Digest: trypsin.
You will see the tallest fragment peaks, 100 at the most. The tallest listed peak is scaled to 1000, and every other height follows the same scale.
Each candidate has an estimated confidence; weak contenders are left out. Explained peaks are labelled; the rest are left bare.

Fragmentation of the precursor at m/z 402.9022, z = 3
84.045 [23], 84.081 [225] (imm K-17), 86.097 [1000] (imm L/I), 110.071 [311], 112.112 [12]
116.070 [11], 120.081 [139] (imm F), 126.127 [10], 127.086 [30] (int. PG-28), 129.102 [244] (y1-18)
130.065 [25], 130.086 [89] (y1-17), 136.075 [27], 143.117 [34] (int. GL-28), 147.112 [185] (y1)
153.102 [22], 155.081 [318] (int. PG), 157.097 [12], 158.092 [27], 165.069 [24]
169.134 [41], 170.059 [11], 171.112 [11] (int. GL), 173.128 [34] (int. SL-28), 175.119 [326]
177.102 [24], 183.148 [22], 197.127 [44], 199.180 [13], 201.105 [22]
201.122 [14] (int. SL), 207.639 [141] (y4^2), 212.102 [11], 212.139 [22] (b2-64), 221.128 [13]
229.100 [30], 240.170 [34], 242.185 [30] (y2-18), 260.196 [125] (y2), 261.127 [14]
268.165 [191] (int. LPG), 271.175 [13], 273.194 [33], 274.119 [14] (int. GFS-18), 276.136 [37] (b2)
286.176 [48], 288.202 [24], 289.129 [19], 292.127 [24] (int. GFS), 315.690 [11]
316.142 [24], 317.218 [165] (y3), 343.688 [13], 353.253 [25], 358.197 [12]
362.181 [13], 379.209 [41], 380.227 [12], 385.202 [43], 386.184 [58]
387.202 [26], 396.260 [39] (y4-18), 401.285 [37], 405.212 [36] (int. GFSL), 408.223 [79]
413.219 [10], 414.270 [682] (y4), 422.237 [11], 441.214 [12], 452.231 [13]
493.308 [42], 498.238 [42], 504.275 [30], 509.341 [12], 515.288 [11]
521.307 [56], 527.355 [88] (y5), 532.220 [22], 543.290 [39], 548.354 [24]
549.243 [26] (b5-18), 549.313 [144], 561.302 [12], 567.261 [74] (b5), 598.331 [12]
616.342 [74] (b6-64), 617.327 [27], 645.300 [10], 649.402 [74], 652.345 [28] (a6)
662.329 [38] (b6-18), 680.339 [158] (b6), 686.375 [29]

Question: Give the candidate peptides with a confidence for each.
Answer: M[Oxidation]KGFSLLPGLK
Conf.: secure, 99%
Close rivals: -

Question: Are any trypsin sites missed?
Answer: The count is 1, after K2.